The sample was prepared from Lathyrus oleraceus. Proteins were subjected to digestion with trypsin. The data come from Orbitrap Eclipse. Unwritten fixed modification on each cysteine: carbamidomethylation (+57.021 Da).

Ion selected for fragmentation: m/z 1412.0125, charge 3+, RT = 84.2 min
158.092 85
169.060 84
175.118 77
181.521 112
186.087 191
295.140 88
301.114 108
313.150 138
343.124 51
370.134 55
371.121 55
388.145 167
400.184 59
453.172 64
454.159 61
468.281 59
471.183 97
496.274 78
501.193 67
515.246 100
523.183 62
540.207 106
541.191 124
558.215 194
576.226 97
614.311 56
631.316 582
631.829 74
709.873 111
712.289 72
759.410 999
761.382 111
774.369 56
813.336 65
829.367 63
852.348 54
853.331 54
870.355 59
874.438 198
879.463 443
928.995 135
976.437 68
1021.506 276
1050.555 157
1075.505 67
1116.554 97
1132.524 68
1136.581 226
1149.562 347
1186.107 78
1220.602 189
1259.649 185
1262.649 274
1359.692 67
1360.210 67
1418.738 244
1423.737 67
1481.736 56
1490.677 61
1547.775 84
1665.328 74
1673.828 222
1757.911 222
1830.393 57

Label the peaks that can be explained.
y7+: 759.410
y6+: 631.316
y16++: 879.463
y10+: 1149.562
y9+: 1021.506
y11+: 1262.649
y13+: 1418.738
y21++: 1136.581
y31++: 1673.828
y16+: 1757.911
y8+: 874.438
b6-H2O+: 558.215
b2+: 186.087
y23++: 1259.649
b4+: 388.145
y19++: 1050.555
PTN internal: 313.150
y17++: 928.995
y13++: 709.873
b3+: 301.114
b5-H2O+: 471.183
b6+: 576.226
PTN-H2O internal: 295.140
a2+: 158.092
y14+: 1547.775
b2-NH3+: 169.060
y22++: 1186.107
PLEGV internal: 496.274
y1+: 175.118
y11++: 631.829
y31-NH3++: 1665.328
y26++: 1423.737
PSSND internal: 501.193
b9-H2O+: 870.355
SPTN internal: 400.184
b4-NH3+: 371.121
b4-H2O+: 370.134

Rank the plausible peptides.
NADSTSPTNPSSNDQTVFVGDKDVPLEGVIQFDKPNSSAR
Match probability: 0.99